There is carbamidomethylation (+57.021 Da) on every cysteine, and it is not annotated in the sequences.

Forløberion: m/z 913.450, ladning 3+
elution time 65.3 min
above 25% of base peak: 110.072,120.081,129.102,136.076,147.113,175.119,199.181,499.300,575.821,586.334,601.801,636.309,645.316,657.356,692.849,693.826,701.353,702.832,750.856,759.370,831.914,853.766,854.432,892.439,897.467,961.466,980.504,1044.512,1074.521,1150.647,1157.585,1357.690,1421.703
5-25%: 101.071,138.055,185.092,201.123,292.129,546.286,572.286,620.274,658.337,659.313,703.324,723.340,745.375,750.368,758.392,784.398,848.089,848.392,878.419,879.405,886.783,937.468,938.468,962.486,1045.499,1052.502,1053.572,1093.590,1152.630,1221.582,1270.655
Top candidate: DPGEARPDITHQSLLM[Oxidation]LM[Oxidation]DSPLNR [90%]
Bonds covered: 11 of 23; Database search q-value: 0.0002; Protein match: Ribosomal RNA small subunit methyltransferase NEP1 (EMG1, Q92979); Residues: 79-102; Measured neutral mass: 2737.328 Da; Residues the ladder does not order: D1-P7, D8-T10, H11-Q12, L15-M16, P21-N23
Annotation:
* 586.334 = y5
* 110.072 = immonium H
* 175.119 = y1
* 499.300 = y4
* 1044.512 = y9-CH4SO
* 701.353 = y6
* 702.832 = b13^2
* 961.466 = y8
* 693.826 = b13-H2O^2
* 759.370 = b14^2
* 750.856 = b14-NH3^2
* 1421.703 = y12
* 659.313 = b12^2
* 784.398 = y7-CH4SO
* 101.071 = immonium Q
* 723.340 = b7
* 1052.502 = b10
* 937.468 = b17-NH3^2
* 848.392 = y7
* 750.368 = b14-H2O^2
* 185.092 = a2
* 1221.582 = y10

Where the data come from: Sample organism: Homo sapiens. Recorded for this sample: strain: VCaP; material: prostate cancer cell line. The sample was digested using trypsin. Data were collected with HCD fragmentation on Q Exactive Plus.